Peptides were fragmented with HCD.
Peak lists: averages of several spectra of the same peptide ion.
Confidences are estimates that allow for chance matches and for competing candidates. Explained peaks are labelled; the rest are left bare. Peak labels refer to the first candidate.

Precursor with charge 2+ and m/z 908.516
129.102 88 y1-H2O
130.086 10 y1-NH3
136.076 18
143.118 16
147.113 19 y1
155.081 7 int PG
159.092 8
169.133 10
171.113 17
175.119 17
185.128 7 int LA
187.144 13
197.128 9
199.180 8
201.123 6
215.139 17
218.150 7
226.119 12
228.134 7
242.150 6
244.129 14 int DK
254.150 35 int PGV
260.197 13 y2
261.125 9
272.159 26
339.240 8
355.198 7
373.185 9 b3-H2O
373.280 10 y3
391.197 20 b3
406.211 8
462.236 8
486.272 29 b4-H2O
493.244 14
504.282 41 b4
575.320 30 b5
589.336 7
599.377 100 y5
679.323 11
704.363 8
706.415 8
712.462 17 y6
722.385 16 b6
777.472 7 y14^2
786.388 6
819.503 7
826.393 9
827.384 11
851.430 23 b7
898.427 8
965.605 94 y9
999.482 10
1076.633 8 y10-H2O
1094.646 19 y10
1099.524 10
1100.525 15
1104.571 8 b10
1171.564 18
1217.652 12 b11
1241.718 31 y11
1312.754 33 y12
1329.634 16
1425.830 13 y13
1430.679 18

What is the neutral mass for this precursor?
First m/z − 1.00728, then × 2: 1815.017 Da.

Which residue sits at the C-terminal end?
Lysine (K)

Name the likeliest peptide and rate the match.
FDKLAFEPGVIPELLK
Estimated probability: 99%